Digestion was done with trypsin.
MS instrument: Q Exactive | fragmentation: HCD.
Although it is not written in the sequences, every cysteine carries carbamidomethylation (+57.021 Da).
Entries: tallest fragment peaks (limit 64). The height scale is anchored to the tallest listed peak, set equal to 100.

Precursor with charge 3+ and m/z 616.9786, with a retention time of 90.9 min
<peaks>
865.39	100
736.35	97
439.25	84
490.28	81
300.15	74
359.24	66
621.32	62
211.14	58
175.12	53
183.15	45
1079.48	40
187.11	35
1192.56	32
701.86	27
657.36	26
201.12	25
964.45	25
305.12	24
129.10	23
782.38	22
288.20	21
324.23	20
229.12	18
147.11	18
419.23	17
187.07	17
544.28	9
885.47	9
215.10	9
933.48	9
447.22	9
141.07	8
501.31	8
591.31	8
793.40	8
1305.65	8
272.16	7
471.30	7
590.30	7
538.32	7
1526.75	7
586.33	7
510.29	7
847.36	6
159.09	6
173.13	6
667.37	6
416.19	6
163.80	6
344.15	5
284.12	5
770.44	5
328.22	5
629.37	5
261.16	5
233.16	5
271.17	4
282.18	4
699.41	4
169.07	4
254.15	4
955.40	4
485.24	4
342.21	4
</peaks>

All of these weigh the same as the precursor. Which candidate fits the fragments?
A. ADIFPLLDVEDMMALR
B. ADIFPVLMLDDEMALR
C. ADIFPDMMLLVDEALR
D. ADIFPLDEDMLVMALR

Answer: A, ADIFPLLDVEDMMALR. Matching the b and y ions to the spectrum gives 19 for A, 10 for B, 9 for C and 12 for D.

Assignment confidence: 99%
Ion assignments:
  175.12 y1
  183.15 internal PL-CO
  187.07 b2
  187.11 internal DV-CO
  201.12 internal DI-CO
  211.14 internal PL
  215.10 internal DV
  229.12 internal DI
  233.16 internal IF-CO
  261.16 internal IF
  271.17 y2-NH3
  272.16 a3
  288.20 y2
  300.15 b3
  324.23 internal PLL
  344.15 internal DVE
  359.24 y3
  419.23 a4
  439.25 internal PLLD
  447.22 b4
  471.30 internal IFPL
  490.28 y4
  538.32 internal PLLDV
  544.28 b5
  621.32 y5
  657.36 b6
  701.86 y12(2+)
  736.35 y6
  770.44 b7
  865.39 y7
  885.47 b8
  964.45 y8
  1079.48 y9
  1192.56 y10
  1305.65 y11